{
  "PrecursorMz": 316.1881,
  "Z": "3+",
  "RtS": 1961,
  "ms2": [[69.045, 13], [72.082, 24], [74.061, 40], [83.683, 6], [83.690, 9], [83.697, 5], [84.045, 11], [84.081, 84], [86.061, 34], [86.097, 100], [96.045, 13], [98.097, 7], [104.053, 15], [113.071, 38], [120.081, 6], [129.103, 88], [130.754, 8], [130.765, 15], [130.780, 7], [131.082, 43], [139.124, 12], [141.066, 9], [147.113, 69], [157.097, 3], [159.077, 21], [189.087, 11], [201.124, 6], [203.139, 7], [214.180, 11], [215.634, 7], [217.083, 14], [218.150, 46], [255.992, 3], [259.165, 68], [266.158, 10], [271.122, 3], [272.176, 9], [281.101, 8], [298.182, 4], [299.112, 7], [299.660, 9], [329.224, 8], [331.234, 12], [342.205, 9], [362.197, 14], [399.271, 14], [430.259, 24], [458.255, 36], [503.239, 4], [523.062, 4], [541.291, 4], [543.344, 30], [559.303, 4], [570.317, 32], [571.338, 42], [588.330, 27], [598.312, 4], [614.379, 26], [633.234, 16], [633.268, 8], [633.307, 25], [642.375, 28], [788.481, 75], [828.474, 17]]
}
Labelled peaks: 74.061 y1 2+; 84.081 K-NH3 immonium; 86.097 L/I immonium; 104.053 M immonium; 129.103 y1-H2O; 131.082 a2; 141.066 b2-H2O; 147.113 y1; 159.077 b2; 201.124 y2-NH3; 218.150 y2; 299.660 b6-H2O 2+; 329.224 y6 2+; 331.234 y3; 458.255 int. MRGI; 503.239 b5; 598.312 b6-H2O; 788.481 y7
Proposed sequence: GTMRGIIAK
Match confidence: 99%
Formula: C40H75N13O11S | Calculated mass: 945.5430 Da | Mass error: -0.5 ppm | Matched intensity: 49% | From protein: Very long-chain specific acyl-CoA dehydrogenase, mitochondrial (ACADVL, P49748) | Residues: 350-358 | Precursor neutral mass: 945.542 Da | Residues the ladder does not order: G1-T2, R4-G5

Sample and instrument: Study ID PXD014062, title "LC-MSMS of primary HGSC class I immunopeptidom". Species: Homo sapiens. Digestion: none; peptides measured without protease treatment. Mass spectrometer: Q Exactive HF.